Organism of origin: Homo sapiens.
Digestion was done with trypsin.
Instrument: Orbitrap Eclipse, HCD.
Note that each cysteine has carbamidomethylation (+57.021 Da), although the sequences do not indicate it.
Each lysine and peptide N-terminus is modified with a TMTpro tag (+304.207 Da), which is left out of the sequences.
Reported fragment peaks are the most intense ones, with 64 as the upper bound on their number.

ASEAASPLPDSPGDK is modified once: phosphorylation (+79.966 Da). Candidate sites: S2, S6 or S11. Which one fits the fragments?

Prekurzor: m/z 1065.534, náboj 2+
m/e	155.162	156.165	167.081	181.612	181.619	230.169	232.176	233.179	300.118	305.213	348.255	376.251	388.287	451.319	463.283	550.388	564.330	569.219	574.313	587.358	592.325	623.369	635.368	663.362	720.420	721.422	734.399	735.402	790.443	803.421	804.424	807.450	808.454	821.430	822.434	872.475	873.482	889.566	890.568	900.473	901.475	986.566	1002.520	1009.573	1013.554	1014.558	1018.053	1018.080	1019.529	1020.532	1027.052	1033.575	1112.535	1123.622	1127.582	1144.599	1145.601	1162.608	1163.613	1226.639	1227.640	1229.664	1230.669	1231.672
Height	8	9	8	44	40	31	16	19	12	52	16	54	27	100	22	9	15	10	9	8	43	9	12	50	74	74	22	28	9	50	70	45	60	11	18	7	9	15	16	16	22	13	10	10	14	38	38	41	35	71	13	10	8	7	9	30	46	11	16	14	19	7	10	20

The modification sits at S6, so the peptide is ASEAAS(ph)PLPDSPGDK. A fit to b_2 at 463.283, b_3 at 592.325 and b_4 at 663.362 is obtained with S6 and not with S2. There is a fit between y_5 at 807.450, y_7 at 1019.529 and y_9 at 1229.664 and S6, and none between y_5 at 807.450, y_7 at 1019.529 and y_9 at 1229.664 and S11.

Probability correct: 99%
Marked peaks:
  451.319 y_1
  720.420 y_4
  376.251 b_1
  305.213 tag ion
  663.362 b_4
  803.421 b_6-98
  807.450 y_5
  592.325 b_3
  1019.529 y_7
  463.283 b_2
  734.399 b_5
  900.473 b_7-98
  348.255 a_1
  564.330 a_3
  1013.554 b_8-98
  300.118 int(PDS)
  635.368 a_4
  1230.669 y_9 isotope
  569.219 int(PDSPGD)
  623.369 y_3
  574.313 b_3-18
  1229.664 y_9